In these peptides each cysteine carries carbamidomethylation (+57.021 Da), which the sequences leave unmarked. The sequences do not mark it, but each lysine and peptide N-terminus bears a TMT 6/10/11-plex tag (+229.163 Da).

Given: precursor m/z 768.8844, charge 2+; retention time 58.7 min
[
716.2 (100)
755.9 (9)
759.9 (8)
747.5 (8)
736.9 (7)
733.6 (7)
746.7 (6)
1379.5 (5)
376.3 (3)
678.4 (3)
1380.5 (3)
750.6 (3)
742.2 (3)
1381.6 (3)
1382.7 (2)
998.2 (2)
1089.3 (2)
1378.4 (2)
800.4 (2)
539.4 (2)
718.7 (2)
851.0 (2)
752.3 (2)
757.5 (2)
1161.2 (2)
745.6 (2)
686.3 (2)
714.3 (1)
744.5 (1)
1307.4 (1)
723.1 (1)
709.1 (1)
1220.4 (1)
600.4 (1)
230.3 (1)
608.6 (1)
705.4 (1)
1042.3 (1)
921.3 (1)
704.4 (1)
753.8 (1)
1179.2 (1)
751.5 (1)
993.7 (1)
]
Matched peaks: 376.3 -> y1 +K, 1089.3 -> y6, 736.9 -> b4, 998.2 -> b6 +NF, 759.9 -> parent-H2O^2
Candidate: SMCENFYK (prob. 90%)
Modifications: only the fixed ones; Calculated monoisotopic mass: 1535.7518 Da; Precursor mass error: +1.6 ppm; Cleavages seen: 4 of 7; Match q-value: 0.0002; From protein: Synaptojanin-1 (SYNJ1, O43426); Residues: 519-526; Taxon: Homo sapiens; Precursor neutral mass: 1535.754 Da; Order taken from the database: S1-M2, C3-E4, N5-F6

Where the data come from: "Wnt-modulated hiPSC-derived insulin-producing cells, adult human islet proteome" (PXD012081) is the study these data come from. The sample derives from Homo sapiens. The sample: run type: fraction series; material: hiPSC-derived pancreatic endocrine cells and adult pancreatic islets (mixed in TMT pool); extract: basic pH reversed-phase peptide fraction. Enzymatic digestion was performed using trypsin. For these measurements the instrument was Orbitrap Fusion and fragmentation was done by CID. Fragment tolerance: 0.5 m/z.